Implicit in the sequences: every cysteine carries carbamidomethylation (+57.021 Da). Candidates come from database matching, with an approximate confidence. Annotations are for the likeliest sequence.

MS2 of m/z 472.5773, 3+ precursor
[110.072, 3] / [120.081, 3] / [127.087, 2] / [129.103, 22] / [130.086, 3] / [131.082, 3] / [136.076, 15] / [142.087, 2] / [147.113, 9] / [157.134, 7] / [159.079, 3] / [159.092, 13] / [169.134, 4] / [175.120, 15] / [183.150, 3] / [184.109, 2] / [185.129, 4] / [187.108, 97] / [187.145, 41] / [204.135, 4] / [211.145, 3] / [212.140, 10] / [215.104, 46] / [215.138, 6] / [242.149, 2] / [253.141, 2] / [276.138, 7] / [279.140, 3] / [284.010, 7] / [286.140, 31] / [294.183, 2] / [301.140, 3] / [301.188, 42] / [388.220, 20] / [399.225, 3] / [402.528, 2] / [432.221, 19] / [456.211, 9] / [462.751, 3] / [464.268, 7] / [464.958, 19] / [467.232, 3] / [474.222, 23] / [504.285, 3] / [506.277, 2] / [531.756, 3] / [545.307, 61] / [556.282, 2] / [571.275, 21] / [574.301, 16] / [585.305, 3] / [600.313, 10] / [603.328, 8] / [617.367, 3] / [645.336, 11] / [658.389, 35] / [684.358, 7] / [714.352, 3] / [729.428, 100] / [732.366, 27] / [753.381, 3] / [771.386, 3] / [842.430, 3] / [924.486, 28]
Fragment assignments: y1-H2O 129.10, y1-NH3 130.09, int SA-CO 131.08, y1 147.11, int SA 159.08, immonium W 159.09, int PL-CO 183.15, y2-NH3 187.11, y2 204.14, int PL 211.15, y5-NH3(2+) 279.14, b5(2+) 286.14, y3 301.19, y4 388.22, b4-H2O 456.21, y9-H2O(2+) 462.75, b4 474.22, b5 571.28, y5 574.30, y6 645.34, b6 684.36, y7-H2O 714.35, y7 732.37, b7-H2O 753.38, b7 771.39, b8 842.43
Best match: KSQ(deam)EPLSAWSPGK (99%)
PTMs: deamidation on Q3
Formula: C63H98N16O21
Calculated monoisotopic mass: 1414.7092 Da
Precursor mass error: +0.6 ppm
Matched intensity: 44%
Bond coverage: 9 of 12
Protein match: Inactive polypeptide N-acetylgalactosaminyltransferase-like protein 5 (GALNTL5, Q7Z4T8)
Position in protein: 38-50
Protein's organism: Homo sapiens
Observed mass: 1414.710 Da
Order not fixed by the main ion series: K1-E4

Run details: Taxon: Homo sapiens. Proteins were proteolysed with trypsin. Spectra were acquired by HCD fragmentation.